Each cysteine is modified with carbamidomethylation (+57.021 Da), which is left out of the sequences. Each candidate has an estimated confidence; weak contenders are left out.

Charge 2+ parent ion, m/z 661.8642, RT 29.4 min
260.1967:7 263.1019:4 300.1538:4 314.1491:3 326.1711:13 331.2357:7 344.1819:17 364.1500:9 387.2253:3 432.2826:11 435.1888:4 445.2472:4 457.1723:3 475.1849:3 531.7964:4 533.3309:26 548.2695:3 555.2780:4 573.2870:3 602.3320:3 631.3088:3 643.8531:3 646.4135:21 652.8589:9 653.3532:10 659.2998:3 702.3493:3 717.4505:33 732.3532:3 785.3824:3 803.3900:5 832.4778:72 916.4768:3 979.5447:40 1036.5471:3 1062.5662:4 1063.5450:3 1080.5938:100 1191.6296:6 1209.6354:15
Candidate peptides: {"LETFDALTTALK": "99%"}
Chemical formula: C60H99N13O20
Calculated mass: 1321.7129 Da
Precursor error: +0.7 ppm
Matched intensity: 88%
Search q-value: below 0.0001
Precursor neutral mass: 1321.714 Da
Residues whose order the peaks leave open: L11-K12
Labelled peaks: 260.20: y2; 263.10: int FD; 300.15: int DAL; 326.17: b3-H2O; 331.24: y3; 344.18: b3; 364.15: int TFD; 387.23: int ALTT; 432.28: y4; 435.19: int TFDA; 531.80: y10-H2O 2+; 533.33: y5; 646.41: y6; 652.86: precursor-H2O 2+; 653.35: precursor-NH3 2+; 659.30: b6-H2O; 717.45: y7; 832.48: y8; 979.54: y9; 1080.59: y10; 1191.63: y11-H2O; 1209.64: y11

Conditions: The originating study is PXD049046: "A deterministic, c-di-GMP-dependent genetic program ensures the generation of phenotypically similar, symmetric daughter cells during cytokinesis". The sample originates from Myxococcus xanthus. Experimental condition: material: cells; treatment: biotin 100 µM and cephalexin 35 µg/ml; time: 4 h; medium: 1% CTT liquid medium; extract: streptavidin enrichment of biotinylated proteins, on-bead tryptic digest. Digestion of the proteins employed trypsin. Peptides were fragmented with HCD and the spectra were recorded on Orbitrap Exploris 480.